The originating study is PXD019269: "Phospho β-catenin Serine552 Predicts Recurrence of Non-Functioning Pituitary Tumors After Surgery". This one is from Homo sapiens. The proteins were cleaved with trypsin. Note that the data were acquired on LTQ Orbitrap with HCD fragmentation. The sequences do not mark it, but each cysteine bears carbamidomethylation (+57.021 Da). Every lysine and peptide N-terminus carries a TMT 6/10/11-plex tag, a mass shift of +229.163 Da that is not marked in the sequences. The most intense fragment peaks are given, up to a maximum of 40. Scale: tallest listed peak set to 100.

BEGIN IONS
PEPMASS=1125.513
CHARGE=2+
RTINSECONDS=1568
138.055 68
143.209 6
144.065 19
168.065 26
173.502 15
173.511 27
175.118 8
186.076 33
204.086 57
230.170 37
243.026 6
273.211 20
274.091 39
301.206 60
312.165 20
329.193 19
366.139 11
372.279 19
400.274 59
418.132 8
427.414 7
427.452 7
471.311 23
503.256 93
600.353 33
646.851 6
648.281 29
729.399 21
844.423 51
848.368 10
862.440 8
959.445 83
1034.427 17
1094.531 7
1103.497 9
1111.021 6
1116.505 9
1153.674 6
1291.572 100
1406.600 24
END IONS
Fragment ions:
175.118	y1 +R
329.193	y3 +PG
503.256	y5 +SS
848.368	y8 +ETD
1034.427	y10 +GE
1291.572	y13 +GSI
1406.600	y14 +N[+0.9840]
301.206	b1 +A
400.274	b2 +V
471.311	b3 +A
600.353	b4 +E
729.399	b5 +E
844.423	b6 +D
959.445	b7 +N[+0.9840]
1103.497	b9 +GS
312.165	y3-NH3
273.211	a1
372.279	a2
1116.505	p-H2O^2
230.170	cleaved tag
Proposed peptide: AVAEEDN[+0.9840]GSIGEETDSSPGR
Chance of being right: 99%
Modified residues: deamidation on N7 | Bond coverage: 13 of 19 | Protein match: Stromal interaction molecule 1 (STIM1, Q13586) | Position in protein: 652-671 | Organism: Homo sapiens | Residues whose order the peaks leave open: G8-S9, G11-E12, E13-D15, P18-G19